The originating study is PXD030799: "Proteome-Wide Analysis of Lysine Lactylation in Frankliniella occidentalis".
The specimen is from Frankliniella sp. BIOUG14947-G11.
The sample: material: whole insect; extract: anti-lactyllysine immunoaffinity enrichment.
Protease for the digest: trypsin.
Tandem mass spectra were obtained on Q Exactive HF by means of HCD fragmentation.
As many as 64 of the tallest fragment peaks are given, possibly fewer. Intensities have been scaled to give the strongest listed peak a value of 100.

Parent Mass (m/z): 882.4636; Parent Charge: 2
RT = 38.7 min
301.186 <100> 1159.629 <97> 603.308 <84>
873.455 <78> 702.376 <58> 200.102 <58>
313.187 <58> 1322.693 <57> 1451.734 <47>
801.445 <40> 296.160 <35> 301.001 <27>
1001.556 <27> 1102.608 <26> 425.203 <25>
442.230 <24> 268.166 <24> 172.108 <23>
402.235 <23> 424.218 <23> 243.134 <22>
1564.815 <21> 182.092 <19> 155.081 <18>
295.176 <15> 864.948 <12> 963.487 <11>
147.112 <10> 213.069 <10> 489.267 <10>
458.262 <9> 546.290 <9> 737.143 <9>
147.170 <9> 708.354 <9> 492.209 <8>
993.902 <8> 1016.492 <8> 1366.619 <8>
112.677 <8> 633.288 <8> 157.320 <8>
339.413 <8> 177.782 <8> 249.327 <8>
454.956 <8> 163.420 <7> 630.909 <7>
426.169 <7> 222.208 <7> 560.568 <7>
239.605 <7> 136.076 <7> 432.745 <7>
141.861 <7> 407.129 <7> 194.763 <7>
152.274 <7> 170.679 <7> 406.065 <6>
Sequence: QAIEYGTK[+72.0211]VVGGSTPGK, probability 90%
Calculated mass: 1762.9101 Da; From protein: Succinate--CoA ligase [ADP/GDP-forming] subunit alpha, mitochondrial (LOC113205291, A0A6J1SBL9); Order taken from the database: Q1-A2, P15-G16
Fragment matches:
Imm-Y 136.08
y1 147.11
int. PG 155.08
a2 172.11
b2-H2O 182.09
b2 200.10
int. IE 243.13
b3-H2O 295.18
b3-NH3 296.16
y3 301.19
b3 313.19
y4 402.24
b4-H2O 424.22
b4-NH3 425.20
b4 442.23
int. GTK[+72.0211]V 458.26
y5 489.27
y6 546.29
y7 603.31
y8 702.38
y9 801.45
p-H2O++ 873.46
y10 1001.56
y11 1102.61
y12 1159.63
y13 1322.69
y14 1451.73
y15 1564.82